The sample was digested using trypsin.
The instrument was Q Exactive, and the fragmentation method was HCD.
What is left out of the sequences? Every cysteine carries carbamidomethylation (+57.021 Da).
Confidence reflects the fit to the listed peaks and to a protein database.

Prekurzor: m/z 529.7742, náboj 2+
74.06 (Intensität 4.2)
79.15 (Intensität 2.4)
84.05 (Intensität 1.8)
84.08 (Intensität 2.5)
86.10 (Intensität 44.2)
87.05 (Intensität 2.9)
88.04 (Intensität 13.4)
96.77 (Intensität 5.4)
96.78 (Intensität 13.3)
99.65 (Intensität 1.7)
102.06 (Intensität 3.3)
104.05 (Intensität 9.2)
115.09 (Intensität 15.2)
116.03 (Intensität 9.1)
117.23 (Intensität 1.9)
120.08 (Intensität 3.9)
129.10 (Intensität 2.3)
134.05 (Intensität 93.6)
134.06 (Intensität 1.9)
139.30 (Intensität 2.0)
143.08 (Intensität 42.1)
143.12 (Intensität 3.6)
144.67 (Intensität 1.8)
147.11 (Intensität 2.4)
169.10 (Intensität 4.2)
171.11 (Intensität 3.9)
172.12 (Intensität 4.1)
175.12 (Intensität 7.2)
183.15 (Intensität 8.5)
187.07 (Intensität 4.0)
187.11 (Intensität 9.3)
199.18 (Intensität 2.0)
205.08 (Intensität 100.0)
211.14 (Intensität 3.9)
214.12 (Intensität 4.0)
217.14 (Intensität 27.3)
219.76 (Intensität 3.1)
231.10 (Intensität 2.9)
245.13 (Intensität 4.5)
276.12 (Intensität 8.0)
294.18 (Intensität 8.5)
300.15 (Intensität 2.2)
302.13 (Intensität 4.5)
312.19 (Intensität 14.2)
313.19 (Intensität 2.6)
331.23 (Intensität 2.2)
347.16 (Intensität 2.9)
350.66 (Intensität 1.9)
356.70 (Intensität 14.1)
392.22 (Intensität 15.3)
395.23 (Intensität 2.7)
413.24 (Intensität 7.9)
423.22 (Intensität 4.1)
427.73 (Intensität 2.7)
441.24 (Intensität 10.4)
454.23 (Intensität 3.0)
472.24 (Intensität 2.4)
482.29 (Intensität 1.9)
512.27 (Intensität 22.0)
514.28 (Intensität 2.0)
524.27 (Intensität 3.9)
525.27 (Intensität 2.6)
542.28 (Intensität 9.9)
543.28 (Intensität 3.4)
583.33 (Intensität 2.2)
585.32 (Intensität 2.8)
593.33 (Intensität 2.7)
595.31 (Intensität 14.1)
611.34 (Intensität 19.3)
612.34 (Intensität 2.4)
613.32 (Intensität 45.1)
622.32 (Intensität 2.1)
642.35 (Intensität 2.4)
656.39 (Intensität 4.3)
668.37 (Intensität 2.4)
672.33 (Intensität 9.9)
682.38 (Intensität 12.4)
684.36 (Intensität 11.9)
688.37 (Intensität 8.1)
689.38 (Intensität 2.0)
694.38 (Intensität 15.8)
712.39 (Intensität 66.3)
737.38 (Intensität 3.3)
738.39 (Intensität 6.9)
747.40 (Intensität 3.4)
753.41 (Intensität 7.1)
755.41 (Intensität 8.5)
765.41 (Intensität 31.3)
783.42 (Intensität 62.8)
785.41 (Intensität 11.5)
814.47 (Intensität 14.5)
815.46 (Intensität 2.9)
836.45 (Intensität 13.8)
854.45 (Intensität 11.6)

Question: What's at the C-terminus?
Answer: It is aspartate (D).

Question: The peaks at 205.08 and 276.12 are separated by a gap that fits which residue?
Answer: The spacing comes out at 71.04. That corresponds to alanine (A), residue mass 71.04.

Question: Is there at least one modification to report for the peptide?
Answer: No modification to report.

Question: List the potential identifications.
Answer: TPLTEAVAAAD
Posterior probability: 99%
Competing matches: nothing close

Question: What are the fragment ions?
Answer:
134.05 y1
205.08 y2
276.12 y3
347.16 y4
312.19 b3
413.24 b4
542.28 b5
613.32 b6
712.39 b7
783.42 b8
116.03 y1-H2O
187.07 y2-H2O
294.18 b3-H2O
395.23 b4-H2O
524.27 b5-H2O
595.31 b6-H2O
694.38 b7-H2O
765.41 b8-H2O
836.45 b9-H2O
74.06 a1
171.11 a2
585.32 a6
115.09 int(AA-CO)
143.08 int(AA)
183.15 int(PL-CO)
211.14 int(PL)
214.12 int(AAA)
231.10 int(TE)
300.15 int(EAV)
302.13 int(TEA)
441.24 int(PLTE)
512.27 int(PLTEA)
611.34 int(PLTEAV)
84.05 imm E-H2O
86.10 imm L/I
88.04 imm D
102.06 imm E

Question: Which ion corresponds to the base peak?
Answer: The ion at m/z 205.08 is y2, corresponding to the last 2 residues (AD), charge 1+.